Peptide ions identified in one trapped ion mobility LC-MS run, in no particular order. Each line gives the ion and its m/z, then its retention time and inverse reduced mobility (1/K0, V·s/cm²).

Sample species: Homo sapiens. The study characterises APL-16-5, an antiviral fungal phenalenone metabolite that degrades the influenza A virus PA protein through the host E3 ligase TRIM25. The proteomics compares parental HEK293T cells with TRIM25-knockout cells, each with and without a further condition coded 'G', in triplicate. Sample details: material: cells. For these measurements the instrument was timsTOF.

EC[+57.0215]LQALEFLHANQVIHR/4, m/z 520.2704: 56.6 min, 1/K0 0.796
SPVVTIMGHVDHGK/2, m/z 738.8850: 27.2 min, 1/K0 1.039
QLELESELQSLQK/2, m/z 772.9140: 59.5 min, 1/K0 1.056
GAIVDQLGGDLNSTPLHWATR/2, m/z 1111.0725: 67.1 min, 1/K0 1.277
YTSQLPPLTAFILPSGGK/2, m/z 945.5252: 83.3 min, 1/K0 1.144
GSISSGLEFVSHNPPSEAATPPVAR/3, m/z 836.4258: 48.8 min, 1/K0 0.991
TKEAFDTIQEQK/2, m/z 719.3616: 15.9 min, 1/K0 0.997
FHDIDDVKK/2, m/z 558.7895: 9.1 min, 1/K0 0.906
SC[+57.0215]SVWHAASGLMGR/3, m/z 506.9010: 40.2 min, 1/K0 0.790
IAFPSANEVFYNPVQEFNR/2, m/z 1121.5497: 78.5 min, 1/K0 1.246
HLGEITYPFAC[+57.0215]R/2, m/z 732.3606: 44.9 min, 1/K0 1.019
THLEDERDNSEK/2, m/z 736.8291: 6.7 min, 1/K0 1.007
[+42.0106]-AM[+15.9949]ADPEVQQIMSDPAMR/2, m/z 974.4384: 46.3 min, 1/K0 1.147
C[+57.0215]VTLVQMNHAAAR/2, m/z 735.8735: 23.9 min, 1/K0 1.029
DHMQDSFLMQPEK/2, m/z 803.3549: 37.8 min, 1/K0 1.052
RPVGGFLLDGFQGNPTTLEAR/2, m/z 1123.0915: 64.0 min, 1/K0 1.260
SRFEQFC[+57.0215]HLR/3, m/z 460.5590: 21.0 min, 1/K0 0.769
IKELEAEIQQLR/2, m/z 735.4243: 41.7 min, 1/K0 1.028
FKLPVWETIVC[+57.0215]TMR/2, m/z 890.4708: 78.7 min, 1/K0 1.138
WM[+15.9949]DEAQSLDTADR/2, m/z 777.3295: 33.2 min, 1/K0 1.029
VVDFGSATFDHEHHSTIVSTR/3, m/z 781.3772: 31.5 min, 1/K0 1.017
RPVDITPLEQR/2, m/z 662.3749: 27.1 min, 1/K0 0.977
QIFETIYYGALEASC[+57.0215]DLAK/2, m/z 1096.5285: 84.8 min, 1/K0 1.246
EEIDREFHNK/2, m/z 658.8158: 9.0 min, 1/K0 0.952
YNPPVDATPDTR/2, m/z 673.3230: 21.7 min, 1/K0 0.971
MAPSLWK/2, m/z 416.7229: 35.6 min, 1/K0 0.772
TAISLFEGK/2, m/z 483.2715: 43.9 min, 1/K0 0.813